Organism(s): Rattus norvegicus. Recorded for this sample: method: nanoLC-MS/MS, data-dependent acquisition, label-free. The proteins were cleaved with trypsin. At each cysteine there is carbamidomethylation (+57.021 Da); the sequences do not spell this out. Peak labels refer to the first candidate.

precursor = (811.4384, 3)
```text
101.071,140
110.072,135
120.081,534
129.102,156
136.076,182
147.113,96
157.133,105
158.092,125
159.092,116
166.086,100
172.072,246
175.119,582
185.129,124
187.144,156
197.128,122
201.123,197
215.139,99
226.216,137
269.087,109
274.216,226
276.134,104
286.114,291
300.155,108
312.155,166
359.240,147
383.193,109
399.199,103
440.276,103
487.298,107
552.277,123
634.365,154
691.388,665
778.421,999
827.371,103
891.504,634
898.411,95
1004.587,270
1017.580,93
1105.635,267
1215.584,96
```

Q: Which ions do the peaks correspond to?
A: y1 (175.119), y3 (359.240), y4 (487.298), y5 (634.365), y6 (691.388), y7 (778.421), y8 (891.504), y9 (1004.587), y10 (1105.635), b2 (172.072), b3 (286.114), b4 (399.199), y1-NH3 (158.092), b3-NH3 (269.087), b6-NH3 (552.277), b9-NH3 (827.371), b10-NH3 (898.411), int. AI-CO (157.133), int. AI (185.129), int. IT-CO (187.144), int. IT-H2O (197.128), int. LS (201.123), int. IT (215.139), int. FQ (276.134), int. IAD (300.155), imm(Q) (101.071), imm(F) (120.081)

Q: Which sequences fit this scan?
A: {"NGNLGLSGMAIADITLLSGFQALR": "99%"}

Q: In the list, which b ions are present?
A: b2, b3 and b4.

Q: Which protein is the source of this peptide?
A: Complement C4 (C4, P08649), residues 1468 to 1491 (not unique: other genes encoding it, 3).